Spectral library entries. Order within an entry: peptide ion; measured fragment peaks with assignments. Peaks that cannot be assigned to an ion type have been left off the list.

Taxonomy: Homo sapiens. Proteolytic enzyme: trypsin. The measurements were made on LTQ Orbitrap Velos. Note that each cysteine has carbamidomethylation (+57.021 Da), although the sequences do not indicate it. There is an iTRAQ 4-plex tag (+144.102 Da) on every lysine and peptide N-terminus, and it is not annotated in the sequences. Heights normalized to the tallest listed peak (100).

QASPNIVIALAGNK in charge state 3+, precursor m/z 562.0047
145.1075  30 whole tag
157.1338  12 internal-IA-CO
185.1289  12 internal-IA
212.1005  5 internal-PN
291.2155  92 y(1)
405.2640  12 y(2)
431.2394  8 b(3)
462.2800  69 y(3)
463.2890  6 y(3) isotope
533.3172  59 y(4)
642.3323  97 b(5)
646.4033  28 y(5)
647.4158  7 y(5) isotope
717.4408  27 y(6)
718.4321  7 y(6) isotope
755.4162  100 b(6)
830.5255  13 y(7)
854.4866  64 b(7)
Probability correct: 0.99

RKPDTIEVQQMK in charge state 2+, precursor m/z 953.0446
145.1069  24 whole tag
228.1328  4 internal-VQ
291.2136  100 y(1)
301.2123  5 b(1)
314.1330  4 internal-PDT
344.1796  5 internal-TIE
370.2547  4 internal-KP
422.2535  64 y(2)
500.3108  10 b(6)++
532.3011  15 y(3)-H2O
533.2843  38 y(3)-NH3
545.4120  11 a(2)
550.3091  12 y(3)
564.8314  57 b(7)++
573.4055  5 b(2)
614.3657  14 b(8)++
660.3597  7 y(4)-H2O
661.3436  21 y(4)-NH3
768.4572  23 b(4)-NH3
777.4364  11 y(5)
785.4837  51 b(4)
868.5244  6 b(5)-H2O
869.5067  4 b(5)-NH3
906.4774  5 y(6)
944.5317  5 precursor-NH3++
1128.6559  7 b(7)
1227.7236  4 b(8)
1327.7949  6 a(9)
1332.6874  4 y(10)
1355.7921  5 b(9)
Probability correct: 0.99

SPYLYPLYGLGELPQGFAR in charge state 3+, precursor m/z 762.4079
136.0759  80 immonium Y
197.1147  10 y(3)++
228.1341  13 internal-GLG
338.1826  13 y(6)++
492.2558  24 b(3)
577.3445  14 a(4)
605.3430  68 b(4)
675.3582  88 y(6)
768.4066  100 b(5)
788.4557  19 y(7)
974.5035  42 y(9)
978.5327  20 b(7)
1144.6383  13 y(11)
Probability correct: 0.99